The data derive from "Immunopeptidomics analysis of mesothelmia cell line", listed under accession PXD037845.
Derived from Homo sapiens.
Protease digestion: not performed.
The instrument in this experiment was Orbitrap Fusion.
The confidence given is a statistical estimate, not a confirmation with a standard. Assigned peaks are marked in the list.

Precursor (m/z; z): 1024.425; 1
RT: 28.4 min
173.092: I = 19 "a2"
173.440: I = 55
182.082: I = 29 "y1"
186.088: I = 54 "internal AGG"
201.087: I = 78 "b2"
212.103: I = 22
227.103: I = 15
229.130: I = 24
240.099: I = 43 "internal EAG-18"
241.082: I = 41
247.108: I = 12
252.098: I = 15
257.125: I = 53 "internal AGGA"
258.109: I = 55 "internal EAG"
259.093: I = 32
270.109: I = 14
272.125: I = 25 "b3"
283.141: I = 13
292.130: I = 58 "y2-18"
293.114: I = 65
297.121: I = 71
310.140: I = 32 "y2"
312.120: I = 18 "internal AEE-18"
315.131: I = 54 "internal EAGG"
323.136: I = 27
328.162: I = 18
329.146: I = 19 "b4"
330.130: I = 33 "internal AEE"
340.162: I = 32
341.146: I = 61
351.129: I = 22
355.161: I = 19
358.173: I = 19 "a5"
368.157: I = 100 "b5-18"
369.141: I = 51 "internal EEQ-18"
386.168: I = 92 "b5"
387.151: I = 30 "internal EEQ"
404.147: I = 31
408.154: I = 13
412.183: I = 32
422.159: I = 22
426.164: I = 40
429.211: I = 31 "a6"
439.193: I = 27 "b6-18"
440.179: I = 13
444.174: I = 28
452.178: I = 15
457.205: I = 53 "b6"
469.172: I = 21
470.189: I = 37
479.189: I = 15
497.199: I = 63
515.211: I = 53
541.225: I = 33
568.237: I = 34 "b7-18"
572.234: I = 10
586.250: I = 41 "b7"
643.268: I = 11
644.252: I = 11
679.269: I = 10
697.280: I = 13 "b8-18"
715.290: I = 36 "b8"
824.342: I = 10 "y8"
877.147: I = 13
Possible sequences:
#1 AEAGGAEEQY [99%]
Modifications: none
Molecular formula: C42H61N11O19
Monoisotopic mass: 1023.4145 Da
Explained intensity: 52%
Bonds covered: 8 of 9
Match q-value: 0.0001
From protein: Microtubule-associated protein 1B (MAP1B, P46821)
Location: 1053-1062
Taxon: Homo sapiens
Order not fixed by the main ion series: A1-E2